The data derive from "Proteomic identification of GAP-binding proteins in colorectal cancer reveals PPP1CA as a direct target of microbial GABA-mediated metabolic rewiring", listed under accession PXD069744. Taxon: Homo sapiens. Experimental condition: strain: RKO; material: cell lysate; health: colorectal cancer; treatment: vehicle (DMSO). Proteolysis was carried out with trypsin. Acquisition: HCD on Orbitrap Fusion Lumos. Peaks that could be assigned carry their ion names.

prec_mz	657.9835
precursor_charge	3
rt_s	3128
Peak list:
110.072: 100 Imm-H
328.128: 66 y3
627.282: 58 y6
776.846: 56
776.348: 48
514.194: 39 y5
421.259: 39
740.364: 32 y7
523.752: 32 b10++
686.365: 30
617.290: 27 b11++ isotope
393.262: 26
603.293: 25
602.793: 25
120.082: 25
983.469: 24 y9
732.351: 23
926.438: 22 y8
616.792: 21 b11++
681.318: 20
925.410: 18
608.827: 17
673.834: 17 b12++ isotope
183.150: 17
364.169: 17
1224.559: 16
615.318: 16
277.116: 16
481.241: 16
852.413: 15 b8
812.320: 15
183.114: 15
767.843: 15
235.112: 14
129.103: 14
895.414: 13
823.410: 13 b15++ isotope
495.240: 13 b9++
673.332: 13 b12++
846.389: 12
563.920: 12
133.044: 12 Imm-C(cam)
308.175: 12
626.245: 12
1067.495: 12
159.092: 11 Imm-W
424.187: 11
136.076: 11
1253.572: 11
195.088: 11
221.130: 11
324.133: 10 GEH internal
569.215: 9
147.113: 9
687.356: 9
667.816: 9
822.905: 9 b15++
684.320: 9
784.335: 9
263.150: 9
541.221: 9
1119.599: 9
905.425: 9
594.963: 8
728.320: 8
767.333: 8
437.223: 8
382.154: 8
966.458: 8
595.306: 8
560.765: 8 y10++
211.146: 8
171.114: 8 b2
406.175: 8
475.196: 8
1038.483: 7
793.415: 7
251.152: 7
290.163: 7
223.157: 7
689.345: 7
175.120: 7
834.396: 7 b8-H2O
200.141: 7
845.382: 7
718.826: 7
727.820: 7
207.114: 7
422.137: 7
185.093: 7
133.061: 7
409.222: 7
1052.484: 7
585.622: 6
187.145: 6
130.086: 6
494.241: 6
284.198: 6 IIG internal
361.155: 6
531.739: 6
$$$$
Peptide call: LGVHPTSC[Carbamidomethyl]HGWIIGEHGD, probability 0.90
Modifications: carbamidomethylation on C8 | Calculated monoisotopic mass: 1970.9057 Da | Precursor error: +11.6 ppm | Share of listed intensity explained: 37% | Backbone bonds with an ion: 8 of 17 | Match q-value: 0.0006 | Residues whose order the peaks leave open: L1-G2, V3-C8, G14-E15, H16-D18